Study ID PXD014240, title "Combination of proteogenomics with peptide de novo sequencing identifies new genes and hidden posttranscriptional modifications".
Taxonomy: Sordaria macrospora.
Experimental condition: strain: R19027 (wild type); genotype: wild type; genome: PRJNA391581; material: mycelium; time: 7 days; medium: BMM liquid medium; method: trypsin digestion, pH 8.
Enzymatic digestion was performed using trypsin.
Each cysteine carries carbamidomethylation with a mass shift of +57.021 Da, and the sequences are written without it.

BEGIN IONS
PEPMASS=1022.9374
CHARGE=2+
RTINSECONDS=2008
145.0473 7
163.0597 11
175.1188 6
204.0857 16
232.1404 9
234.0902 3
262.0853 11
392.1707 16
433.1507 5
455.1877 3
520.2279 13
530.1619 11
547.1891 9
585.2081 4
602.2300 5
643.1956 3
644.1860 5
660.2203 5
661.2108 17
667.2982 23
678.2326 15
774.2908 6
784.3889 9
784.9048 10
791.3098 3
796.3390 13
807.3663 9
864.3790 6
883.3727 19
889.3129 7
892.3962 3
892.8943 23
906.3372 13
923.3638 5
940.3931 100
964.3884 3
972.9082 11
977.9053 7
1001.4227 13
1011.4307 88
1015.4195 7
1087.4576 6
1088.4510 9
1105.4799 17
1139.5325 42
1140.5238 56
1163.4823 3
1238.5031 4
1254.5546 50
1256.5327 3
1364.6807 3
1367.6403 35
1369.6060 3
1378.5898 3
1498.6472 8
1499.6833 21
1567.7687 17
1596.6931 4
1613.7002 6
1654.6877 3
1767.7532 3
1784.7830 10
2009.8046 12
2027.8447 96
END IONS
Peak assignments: 175.12 (y1 +R); 232.14 (y2 +G); 392.17 (y3 +C); 520.23 (y4 +Q); 667.30 (y5 +F); 796.34 (y6 +E); 883.37 (y7 +S); 940.39 (y8 +G); 1011.43 (y9 +A); 1139.53 (y10 +K); 1254.55 (y11 +D); 1367.64 (y12 +L); 892.40 (y16++); 262.09 (b2 +TC); 433.15 (b4 +GN); 547.19 (b5 +N); 678.23 (b6 +M); 791.31 (b7 +L); 906.34 (b8 +D); 1105.48 (b10 +KA); 923.36 (y8-NH3); 530.16 (b5-NH3); 660.22 (b6-H2O); 661.21 (b6-NH3); 774.29 (b7-NH3); 889.31 (b8-NH3); 1087.46 (b10-H2O); 1088.45 (b10-NH3); 234.09 (a2)
Possible peptides:
* TCGNNMLDKAGSEFQCGR - 0.99
PTMs: only the fixed ones; Formula: C80H129N27O30S3; Matched intensity: 58%; Backbone bonds with an ion: 15 of 17; Source protein: CFEM domain-containing protein (SMACR_07261, A0A8S8ZM81); Taxon: Sordaria macrospora; Neutral mass: 2043.860 Da; Residues whose order the peaks leave open: T1-C2, G3-N4